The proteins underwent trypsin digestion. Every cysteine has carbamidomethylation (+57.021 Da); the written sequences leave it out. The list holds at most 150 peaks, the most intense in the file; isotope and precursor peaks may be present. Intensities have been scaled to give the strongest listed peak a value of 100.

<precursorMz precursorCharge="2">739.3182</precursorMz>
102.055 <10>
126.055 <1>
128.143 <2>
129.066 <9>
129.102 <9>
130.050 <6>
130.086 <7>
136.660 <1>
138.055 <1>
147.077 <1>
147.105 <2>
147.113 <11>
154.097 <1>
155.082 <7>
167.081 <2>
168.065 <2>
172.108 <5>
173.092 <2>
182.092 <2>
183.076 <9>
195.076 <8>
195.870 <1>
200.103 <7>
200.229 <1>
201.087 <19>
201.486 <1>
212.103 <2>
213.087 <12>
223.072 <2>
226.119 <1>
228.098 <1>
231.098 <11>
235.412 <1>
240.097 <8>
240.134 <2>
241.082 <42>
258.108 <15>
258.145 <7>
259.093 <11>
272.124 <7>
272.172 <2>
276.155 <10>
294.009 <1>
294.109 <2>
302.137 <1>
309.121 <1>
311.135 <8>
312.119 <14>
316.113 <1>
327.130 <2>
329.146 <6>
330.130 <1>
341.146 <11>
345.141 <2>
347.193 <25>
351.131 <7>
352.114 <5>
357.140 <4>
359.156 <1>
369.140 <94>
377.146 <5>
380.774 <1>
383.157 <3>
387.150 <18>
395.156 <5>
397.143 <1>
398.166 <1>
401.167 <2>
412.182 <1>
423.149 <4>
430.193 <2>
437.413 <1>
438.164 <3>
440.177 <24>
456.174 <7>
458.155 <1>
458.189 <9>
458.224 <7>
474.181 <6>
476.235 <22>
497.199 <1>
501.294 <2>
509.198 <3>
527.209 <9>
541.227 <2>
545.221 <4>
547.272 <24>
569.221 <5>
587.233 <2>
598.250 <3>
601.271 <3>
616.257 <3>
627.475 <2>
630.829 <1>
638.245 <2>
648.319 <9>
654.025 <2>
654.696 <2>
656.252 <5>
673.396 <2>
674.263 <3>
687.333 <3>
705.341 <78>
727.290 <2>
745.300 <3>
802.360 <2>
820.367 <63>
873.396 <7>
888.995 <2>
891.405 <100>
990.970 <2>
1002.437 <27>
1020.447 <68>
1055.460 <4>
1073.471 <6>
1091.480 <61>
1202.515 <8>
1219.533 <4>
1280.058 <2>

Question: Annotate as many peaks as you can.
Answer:
- y1 +K, 147.113
- y2 +E, 276.155
- y3 +A, 347.193
- y4 +E, 476.235
- y5 +A, 547.272
- y6 +T, 648.319
- y7 +G, 705.341
- y8 +D, 820.367
- y9 +A, 891.405
- y10 +E, 1020.447
- y11 +A, 1091.480
- y12 +Q, 1219.533
- b2 +EE, 259.093
- b3 +Q, 387.150
- b4 +A, 458.189
- b5 +E, 587.233
- y1-H2O, 129.102
- y1-NH3, 130.086
- y2-H2O, 258.145
- y4-H2O, 458.224
- y7-H2O, 687.333
- y8-H2O, 802.360
- y9-H2O, 873.396
- y10-H2O, 1002.437
- y11-H2O, 1073.471
- y12-NH3, 1202.515
- y12-H2O++, 601.271
- b2-H2O, 241.082
- b3-H2O, 369.140
- b4-H2O, 440.177
- b5-H2O, 569.221
- a1, 102.055
- a2, 231.098
- a3, 359.156
- a4, 430.193
- TA-H2O internal, 155.082
- QA-CO internal, 172.108
- TA internal, 173.092
- AE-H2O internal, 183.076
- QA internal, 200.103
- AE internal, 201.087
- EQ-H2O internal, 240.097
- EQ internal, 258.108
- AEA internal, 272.124
- TAE internal, 302.137
- EQA-H2O internal, 311.135
- EAE-H2O internal, 312.119
- EAD internal, 316.113
- EQA internal, 329.146
- EAE internal, 330.130
- ADGT internal, 345.141
- AEAE internal, 401.167

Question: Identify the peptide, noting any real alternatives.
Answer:
1. EEQAEADGTAEAEK (almost certain, 99%)

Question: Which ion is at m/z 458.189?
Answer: Peak at m/z 458.189, assigned b4: the first 4 residues (EEQA), charge 1+.

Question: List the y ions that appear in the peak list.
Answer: y1, y2, y3, y4, y5, y6, y7, y8, y9, y10, y11 and y12.

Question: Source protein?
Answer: Paramyosin (A0A3Q0KIP4), residues 363 to 376 (not unique: other genes encoding it, 2).